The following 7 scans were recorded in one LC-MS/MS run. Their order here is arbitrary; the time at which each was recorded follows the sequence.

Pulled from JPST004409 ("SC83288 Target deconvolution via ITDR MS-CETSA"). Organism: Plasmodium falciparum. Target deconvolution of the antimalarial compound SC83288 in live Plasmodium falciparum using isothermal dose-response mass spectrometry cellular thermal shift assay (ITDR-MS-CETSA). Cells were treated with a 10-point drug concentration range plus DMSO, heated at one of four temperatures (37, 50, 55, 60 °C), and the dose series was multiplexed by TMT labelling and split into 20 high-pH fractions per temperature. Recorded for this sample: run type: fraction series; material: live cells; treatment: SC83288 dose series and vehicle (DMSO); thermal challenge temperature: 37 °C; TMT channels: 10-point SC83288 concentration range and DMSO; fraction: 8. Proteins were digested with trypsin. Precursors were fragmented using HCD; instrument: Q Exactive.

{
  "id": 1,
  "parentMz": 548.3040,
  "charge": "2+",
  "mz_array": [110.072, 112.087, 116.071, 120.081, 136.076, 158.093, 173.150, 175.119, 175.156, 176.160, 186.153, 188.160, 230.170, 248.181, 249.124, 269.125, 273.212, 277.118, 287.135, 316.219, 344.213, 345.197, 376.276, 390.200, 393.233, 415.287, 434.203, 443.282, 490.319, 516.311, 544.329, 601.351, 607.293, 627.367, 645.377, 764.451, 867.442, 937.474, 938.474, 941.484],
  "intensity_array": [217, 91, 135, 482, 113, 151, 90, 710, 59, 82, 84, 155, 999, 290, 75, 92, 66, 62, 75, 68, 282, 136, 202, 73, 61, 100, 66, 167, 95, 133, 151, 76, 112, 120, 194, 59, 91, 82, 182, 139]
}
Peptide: (+229.16)-NVTTFER
Conf.: 0.95
Peak annotations: 175.119 (y1), 344.213 (b1), 443.282 (b2), 544.329 (b3), 645.377 (b4), 158.093 (y1-NH3), 287.135 (y2-NH3), 434.203 (y3-NH3), 627.367 (b4-H2O), 316.219 (a1), 415.287 (a2), 112.087 (Imm-R-NH3), 120.081 (Imm-F), 230.170 (tag ion)
tR = 31.6 min

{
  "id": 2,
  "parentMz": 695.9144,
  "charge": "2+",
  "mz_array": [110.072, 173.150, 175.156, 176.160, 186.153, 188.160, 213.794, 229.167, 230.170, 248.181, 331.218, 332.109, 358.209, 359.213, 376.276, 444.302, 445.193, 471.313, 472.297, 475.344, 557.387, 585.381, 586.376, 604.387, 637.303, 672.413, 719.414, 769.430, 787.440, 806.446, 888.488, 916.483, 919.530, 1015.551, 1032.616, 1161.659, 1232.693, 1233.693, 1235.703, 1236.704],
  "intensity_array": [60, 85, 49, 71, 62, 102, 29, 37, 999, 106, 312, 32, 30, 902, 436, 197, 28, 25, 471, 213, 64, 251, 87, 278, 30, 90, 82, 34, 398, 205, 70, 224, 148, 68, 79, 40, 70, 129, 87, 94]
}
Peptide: (+229.16)-EILSDEVK(+229.16)
Conf.: 0.99
Peak annotations: 376.276 (y1), 475.344 (y2), 604.387 (y3), 719.414 (y4), 806.446 (y5), 919.530 (y6), 1032.616 (y7), 359.213 (b1), 472.297 (b2), 585.381 (b3), 672.413 (b4), 787.440 (b5), 916.483 (b6), 1015.551 (b7), 586.376 (y3-H2O), 769.430 (b5-H2O), 331.218 (a1), 444.302 (a2), 557.387 (a3), 888.488 (a6), 332.109 (int SDE), 445.193 (int LSDE), 230.170 (tag ion)
tR = 41.8 min

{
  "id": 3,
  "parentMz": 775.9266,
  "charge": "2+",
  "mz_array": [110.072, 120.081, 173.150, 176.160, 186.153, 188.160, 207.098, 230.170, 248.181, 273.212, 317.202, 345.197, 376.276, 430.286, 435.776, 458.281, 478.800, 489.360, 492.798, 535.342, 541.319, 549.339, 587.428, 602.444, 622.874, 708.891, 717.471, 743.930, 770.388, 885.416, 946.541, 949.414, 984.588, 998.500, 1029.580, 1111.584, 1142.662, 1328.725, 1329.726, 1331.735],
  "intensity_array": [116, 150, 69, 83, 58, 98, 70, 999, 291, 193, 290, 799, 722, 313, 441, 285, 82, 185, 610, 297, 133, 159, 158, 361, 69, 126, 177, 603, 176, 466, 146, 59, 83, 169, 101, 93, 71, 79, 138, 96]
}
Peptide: (+229.16)-DLM(+15.99)GGDDLIK(+229.16)
Conf.: 0.99
Peak annotations: 376.276 (y1), 489.360 (y2), 602.444 (y3), 717.471 (y4), 946.541 (y7), 345.197 (b1), 458.281 (b2), 949.414 (b7), 1029.580 (y8-CH4SO), 1142.662 (y9-CH4SO), 541.319 (b3-CH4SO), 770.388 (b6-CH4SO), 885.416 (b7-CH4SO), 998.500 (b8-CH4SO), 1111.584 (b9-CH4SO), 317.202 (a1), 430.286 (a2), 743.930 (parent-CH4SO++), 230.170 (tag ion)
tR = 44.7 min

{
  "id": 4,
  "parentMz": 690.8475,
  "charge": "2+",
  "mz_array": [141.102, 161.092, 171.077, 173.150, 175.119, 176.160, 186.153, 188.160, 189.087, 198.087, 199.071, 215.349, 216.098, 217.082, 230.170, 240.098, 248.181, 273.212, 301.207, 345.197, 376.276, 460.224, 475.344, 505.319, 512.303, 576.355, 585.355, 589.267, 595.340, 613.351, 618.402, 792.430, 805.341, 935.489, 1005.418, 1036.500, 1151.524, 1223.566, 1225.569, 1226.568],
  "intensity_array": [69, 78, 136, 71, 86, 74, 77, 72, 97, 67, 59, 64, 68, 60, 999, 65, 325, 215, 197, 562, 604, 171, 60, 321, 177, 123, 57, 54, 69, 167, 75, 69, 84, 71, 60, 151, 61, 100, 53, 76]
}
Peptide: (+229.16)-DDESEAEK(+229.16)
Conf.: 0.99
Peak annotations: 376.276 (y1), 505.319 (y2), 576.355 (y3), 792.430 (y5), 1036.500 (y7), 345.197 (b1), 460.224 (b2), 589.267 (b3), 805.341 (b5), 1005.418 (b7), 230.170 (tag ion)
tR = 26.3 min

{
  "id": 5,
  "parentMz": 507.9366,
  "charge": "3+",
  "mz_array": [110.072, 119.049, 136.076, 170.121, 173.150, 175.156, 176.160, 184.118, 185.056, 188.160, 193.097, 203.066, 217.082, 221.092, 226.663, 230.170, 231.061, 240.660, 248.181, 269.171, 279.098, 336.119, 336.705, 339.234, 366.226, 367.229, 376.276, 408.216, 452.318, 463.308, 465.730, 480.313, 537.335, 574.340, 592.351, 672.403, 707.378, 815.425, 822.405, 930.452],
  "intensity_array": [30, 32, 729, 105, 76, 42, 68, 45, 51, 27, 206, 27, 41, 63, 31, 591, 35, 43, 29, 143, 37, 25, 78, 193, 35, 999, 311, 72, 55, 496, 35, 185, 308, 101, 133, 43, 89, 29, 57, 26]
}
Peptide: (+229.16)-HIGYDDESK(+229.16)
Conf.: 0.99
Peak annotations: 376.276 (y1), 463.308 (y2), 592.351 (y3), 707.378 (y4), 822.405 (y5), 367.229 (b1), 184.118 (b1++), 480.313 (b2), 240.660 (b2++), 537.335 (b3), 269.171 (b3++), 815.425 (b5), 408.216 (b5++), 930.452 (b6), 465.730 (b6++), 574.340 (y3-H2O), 339.234 (a1), 452.318 (a2), 193.097 (int GY-CO), 203.066 (int DD-CO), 217.082 (int ES), 221.092 (int GY), 231.061 (int DD), 279.098 (int YD), 336.119 (int GYD), 110.072 (Imm-H), 136.076 (Imm-Y), 230.170 (tag ion)
tR = 28.9 min

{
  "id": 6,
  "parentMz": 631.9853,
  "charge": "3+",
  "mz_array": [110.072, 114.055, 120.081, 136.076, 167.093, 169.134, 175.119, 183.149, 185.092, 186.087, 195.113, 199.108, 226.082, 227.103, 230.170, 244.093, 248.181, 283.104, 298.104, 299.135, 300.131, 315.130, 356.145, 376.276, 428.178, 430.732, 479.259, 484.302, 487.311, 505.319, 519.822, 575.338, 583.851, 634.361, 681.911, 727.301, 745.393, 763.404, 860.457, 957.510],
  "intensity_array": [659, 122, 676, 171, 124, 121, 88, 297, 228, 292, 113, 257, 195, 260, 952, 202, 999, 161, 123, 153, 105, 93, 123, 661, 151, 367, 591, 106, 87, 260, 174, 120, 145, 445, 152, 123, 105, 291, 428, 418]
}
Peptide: (+42.01)-AANEGNQPIPPEEEK(+229.16)
Conf.: 0.99
Peak annotations: 376.276 (y1), 505.319 (y2), 634.361 (y3), 763.404 (y4), 860.457 (y5), 430.732 (y5++), 957.510 (y6), 479.259 (y6++), 114.055 (b1), 185.092 (b2), 299.135 (b3), 428.178 (b4), 727.301 (b7), 487.311 (y2-H2O), 745.393 (y4-H2O), 300.131 (int GNQ), 315.130 (int ANE), 356.145 (int PEE), 230.170 (tag ion)
tR = 40.0 min

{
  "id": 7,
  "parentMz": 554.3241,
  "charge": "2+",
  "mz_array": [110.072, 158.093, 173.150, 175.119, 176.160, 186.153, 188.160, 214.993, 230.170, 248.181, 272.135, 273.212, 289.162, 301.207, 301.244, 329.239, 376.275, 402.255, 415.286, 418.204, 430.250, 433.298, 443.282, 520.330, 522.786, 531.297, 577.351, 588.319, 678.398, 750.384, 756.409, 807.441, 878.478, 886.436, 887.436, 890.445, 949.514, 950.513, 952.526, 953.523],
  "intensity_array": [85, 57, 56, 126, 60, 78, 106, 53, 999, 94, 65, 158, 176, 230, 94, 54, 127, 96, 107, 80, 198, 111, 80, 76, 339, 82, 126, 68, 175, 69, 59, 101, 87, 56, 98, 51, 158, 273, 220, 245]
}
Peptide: (+229.16)-AETGSGK(+229.16)
Conf.: 0.99
Peak annotations: 376.275 (y1), 433.298 (y2), 520.330 (y3), 577.351 (y4), 678.398 (y5), 807.441 (y6), 301.207 (b1), 430.250 (b2), 531.297 (b3), 588.319 (b4), 415.286 (y2-H2O), 273.212 (a1), 402.255 (a2), 230.170 (tag ion)
tR = 21.7 min